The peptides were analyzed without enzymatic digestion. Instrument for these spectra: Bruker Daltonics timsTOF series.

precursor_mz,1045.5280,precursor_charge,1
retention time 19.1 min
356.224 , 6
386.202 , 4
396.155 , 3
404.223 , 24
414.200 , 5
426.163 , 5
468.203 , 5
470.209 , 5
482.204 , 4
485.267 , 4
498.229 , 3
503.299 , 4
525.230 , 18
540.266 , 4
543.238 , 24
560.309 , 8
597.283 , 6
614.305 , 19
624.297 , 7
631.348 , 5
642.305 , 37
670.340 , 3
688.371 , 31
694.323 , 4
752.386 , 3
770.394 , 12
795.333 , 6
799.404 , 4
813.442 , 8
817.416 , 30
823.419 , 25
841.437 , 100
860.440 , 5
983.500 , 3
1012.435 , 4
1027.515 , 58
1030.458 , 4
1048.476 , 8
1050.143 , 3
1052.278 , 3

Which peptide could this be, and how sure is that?
EVEGAGVKAW
ID confidence: very strong
Other possibilities: n/a

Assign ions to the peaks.
841.437 (b9), 1027.515 (p-18), 642.305 (b7), 688.371 (y7), 817.416 (y8), 823.419 (b9-18), 543.238 (b6), 404.223 (y3), 614.305 (a7), 525.230 (b6-18), 770.394 (b8), 813.442 (a9), 560.309 (y5), 624.297 (b7-18), 356.224 (internal AGVK), 631.348 (y6), 468.203 (b5-18), 503.299 (y4), 799.404 (y8-18), 752.386 (b8-18)

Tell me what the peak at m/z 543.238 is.
At m/z 543.238: b6, corresponding to the first 6 residues (EVEGAG), charge 1+.

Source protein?
Arrestin domain-containing protein 1 (ARRDC1, Q8N5I2), residues 224 to 233.

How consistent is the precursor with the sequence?
From the calculated m/z, 1045.5313, an error of -3.1 ppm follows.